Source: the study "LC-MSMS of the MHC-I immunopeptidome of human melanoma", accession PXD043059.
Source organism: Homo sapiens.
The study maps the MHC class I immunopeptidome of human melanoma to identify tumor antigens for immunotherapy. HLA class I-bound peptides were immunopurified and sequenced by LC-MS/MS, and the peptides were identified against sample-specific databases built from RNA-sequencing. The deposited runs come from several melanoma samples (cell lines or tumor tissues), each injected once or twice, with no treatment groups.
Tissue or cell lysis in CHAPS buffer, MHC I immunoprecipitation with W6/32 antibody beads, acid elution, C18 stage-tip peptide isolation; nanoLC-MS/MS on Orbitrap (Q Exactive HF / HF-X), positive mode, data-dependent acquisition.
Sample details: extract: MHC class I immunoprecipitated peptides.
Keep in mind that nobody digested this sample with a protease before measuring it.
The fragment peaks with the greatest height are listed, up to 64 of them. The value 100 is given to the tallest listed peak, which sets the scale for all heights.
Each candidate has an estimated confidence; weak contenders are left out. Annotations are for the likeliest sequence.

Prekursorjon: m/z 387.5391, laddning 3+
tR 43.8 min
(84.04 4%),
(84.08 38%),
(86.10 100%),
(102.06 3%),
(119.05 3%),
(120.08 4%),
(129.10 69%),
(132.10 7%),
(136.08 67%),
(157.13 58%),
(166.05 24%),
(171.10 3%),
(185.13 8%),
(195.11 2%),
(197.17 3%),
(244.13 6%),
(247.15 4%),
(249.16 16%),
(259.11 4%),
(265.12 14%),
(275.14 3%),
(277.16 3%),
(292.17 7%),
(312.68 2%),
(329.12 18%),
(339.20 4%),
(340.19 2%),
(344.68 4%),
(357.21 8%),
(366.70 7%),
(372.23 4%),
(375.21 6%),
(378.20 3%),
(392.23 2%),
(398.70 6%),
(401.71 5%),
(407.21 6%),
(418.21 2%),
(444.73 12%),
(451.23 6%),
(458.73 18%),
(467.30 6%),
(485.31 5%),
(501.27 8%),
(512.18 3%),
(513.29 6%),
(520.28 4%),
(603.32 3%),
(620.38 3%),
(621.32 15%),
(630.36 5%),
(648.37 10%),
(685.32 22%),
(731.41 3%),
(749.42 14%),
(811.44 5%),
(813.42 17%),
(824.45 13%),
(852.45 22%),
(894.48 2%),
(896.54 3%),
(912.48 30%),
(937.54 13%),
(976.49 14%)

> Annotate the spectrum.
[(166.05, "y1 +M[Oxidation]"), (329.12, "y2 +Y"), (685.32, "y5 +DKI"), (813.42, "y6 +K"), (185.13, "b2 +AL"), (102.06, "y1-CH4SO"), (265.12, "y2-CH4SO"), (378.20, "y3-CH4SO"), (621.32, "y5-CH4SO"), (749.42, "y6-CH4SO"), (398.70, "y6-NH3(2+)"), (157.13, "a2"), (244.13, "internal KD"), (249.16, "internal LY-CO"), (277.16, "internal LY"), (292.17, "internal YK"), (357.21, "internal DKI"), (372.23, "internal KDK"), (485.31, "internal KDKI"), (520.28, "internal LYKD"), (84.08, "K-NH3 immonium"), (86.10, "L/I immonium"), (136.08, "Y immonium")]

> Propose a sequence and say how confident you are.
ALYKDKIYM[Oxidation]
Confidence: 0.90
Other candidates: none in contention

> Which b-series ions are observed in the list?
b2.

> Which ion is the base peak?
For m/z 86.10, the assignment is L/I immonium: the immonium ion of leucine or isoleucine.